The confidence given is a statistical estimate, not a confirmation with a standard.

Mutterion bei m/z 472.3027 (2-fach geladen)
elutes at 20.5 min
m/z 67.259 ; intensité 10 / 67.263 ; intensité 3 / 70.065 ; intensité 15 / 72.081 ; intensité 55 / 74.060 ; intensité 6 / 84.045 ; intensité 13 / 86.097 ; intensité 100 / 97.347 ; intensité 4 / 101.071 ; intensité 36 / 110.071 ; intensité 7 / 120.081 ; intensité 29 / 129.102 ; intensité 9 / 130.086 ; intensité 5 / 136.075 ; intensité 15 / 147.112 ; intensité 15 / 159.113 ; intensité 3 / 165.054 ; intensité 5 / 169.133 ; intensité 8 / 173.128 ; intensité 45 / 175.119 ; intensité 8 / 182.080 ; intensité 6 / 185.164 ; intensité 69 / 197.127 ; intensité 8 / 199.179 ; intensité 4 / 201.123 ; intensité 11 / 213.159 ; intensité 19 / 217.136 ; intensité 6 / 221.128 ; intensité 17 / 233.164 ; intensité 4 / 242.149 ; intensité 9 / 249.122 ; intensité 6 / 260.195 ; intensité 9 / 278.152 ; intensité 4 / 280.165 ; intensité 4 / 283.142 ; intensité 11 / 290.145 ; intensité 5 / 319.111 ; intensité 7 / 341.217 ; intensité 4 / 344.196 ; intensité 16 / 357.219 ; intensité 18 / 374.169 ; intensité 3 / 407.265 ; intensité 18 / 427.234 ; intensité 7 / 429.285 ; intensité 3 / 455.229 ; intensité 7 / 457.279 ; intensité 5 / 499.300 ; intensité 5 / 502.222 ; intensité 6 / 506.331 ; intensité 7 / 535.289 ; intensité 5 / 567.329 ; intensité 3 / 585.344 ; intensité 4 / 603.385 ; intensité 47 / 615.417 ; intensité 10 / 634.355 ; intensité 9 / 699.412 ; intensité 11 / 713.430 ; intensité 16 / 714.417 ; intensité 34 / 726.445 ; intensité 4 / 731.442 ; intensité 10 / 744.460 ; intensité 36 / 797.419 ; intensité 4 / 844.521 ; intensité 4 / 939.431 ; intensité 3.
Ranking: {"VIQPVFLK": "99%"}
Modified residues: none; Precursor error: +0.6 ppm; Bonds covered: 7 of 7; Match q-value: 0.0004; Precursor neutral mass: 942.591 Da; Residues whose order the peaks leave open: none
Interpreted peaks:
m/z 67.259 ; intensité 10 <none> / 67.263 ; intensité 3 <none> / 70.065 ; intensité 15 <imm P> / 72.081 ; intensité 55 <imm V> / 74.060 ; intensité 6 <none> / 84.045 ; intensité 13 <imm Q-NH3> / 86.097 ; intensité 100 <imm L/I> / 97.347 ; intensité 4 <none> / 101.071 ; intensité 36 <imm Q> / 110.071 ; intensité 7 <none> / 120.081 ; intensité 29 <imm F> / 129.102 ; intensité 9 <y1-H2O> / 130.086 ; intensité 5 <y1-NH3> / 136.075 ; intensité 15 <none> / 147.112 ; intensité 15 <y1> / 159.113 ; intensité 3 <none> / 165.054 ; intensité 5 <none> / 169.133 ; intensité 8 <internal-PV-CO> / 173.128 ; intensité 45 <none> / 175.119 ; intensité 8 <none> / 182.080 ; intensité 6 <none> / 185.164 ; intensité 69 <a2> / 197.127 ; intensité 8 <internal-PV> / 199.179 ; intensité 4 <none> / 201.123 ; intensité 11 <none> / 213.159 ; intensité 19 <b2> / 217.136 ; intensité 6 <none> / 221.128 ; intensité 17 <none> / 233.164 ; intensité 4 <none> / 242.149 ; intensité 9 <internal-IQ> / 249.122 ; intensité 6 <none> / 260.195 ; intensité 9 <y2> / 278.152 ; intensité 4 <none> / 280.165 ; intensité 4 <none> / 283.142 ; intensité 11 <none> / 290.145 ; intensité 5 <none> / 319.111 ; intensité 7 <none> / 341.217 ; intensité 4 <b3> / 344.196 ; intensité 16 <internal-PVF> / 357.219 ; intensité 18 <none> / 374.169 ; intensité 3 <none> / 407.265 ; intensité 18 <y3> / 427.234 ; intensité 7 <none> / 429.285 ; intensité 3 <none> / 455.229 ; intensité 7 <none> / 457.279 ; intensité 5 <internal-PVFL> / 499.300 ; intensité 5 <none> / 502.222 ; intensité 6 <none> / 506.331 ; intensité 7 <y4> / 535.289 ; intensité 5 <none> / 567.329 ; intensité 3 <none> / 585.344 ; intensité 4 <none> / 603.385 ; intensité 47 <y5> / 615.417 ; intensité 10 <none> / 634.355 ; intensité 9 <none> / 699.412 ; intensité 11 <none> / 713.430 ; intensité 16 <none> / 714.417 ; intensité 34 <y6-NH3> / 726.445 ; intensité 4 <none> / 731.442 ; intensité 10 <y6> / 744.460 ; intensité 36 <none> / 797.419 ; intensité 4 <none> / 844.521 ; intensité 4 <y7> / 939.431 ; intensité 3 <none>.

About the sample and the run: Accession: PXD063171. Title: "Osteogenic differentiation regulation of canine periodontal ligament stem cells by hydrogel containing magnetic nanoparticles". The sample was taken from Canis lupus lupus. Sample conditions: material: periodontal ligament stem cells. For digestion, trypsin was used. Tandem mass spectra were obtained on Q Exactive.